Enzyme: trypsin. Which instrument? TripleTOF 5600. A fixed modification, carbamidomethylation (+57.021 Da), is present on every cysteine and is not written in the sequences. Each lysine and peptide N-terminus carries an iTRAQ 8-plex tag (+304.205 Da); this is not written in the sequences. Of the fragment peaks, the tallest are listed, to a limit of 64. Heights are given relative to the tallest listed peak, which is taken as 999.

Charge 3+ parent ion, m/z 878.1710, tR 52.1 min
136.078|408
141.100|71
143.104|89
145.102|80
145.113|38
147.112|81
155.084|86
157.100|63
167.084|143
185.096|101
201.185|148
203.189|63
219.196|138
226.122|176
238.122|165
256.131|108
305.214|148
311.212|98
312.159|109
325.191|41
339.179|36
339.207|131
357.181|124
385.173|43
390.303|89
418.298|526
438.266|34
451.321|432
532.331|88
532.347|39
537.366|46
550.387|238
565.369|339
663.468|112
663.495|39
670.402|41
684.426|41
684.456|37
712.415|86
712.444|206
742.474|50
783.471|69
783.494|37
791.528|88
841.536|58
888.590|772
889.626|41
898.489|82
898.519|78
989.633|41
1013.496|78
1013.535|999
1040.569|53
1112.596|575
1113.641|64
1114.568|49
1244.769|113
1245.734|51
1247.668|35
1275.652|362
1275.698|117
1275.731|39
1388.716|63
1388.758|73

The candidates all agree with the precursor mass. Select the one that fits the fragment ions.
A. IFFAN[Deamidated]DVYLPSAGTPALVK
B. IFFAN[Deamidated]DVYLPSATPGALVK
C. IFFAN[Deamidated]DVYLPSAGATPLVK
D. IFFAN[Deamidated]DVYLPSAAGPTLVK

Selected: B, IFFAN[Deamidated]DVYLPSATPGALVK. Matching b and y ions: 14 for A, 16 for B, 14 for C and 14 for D.

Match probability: 99%
Peak annotations: 1013.535 = b6, 888.590 = y6, 1112.596 = b7, 418.298 = b1, 451.321 = y1, 136.078 = imm Y, 1275.652 = b8, 565.369 = b2, 550.387 = y2, 712.444 = b3, 305.214 = intact tag, 357.181 = int. PSAT, 1244.769 = y10, 663.468 = y3, 256.131 = int. PSA, 390.303 = a1, 791.528 = y5, 155.084 = int. PG, 898.489 = b5, 1388.758 = b9, 783.471 = b4, 537.366 = a2, 684.426 = a3, 989.633 = y7, 1247.668 = a8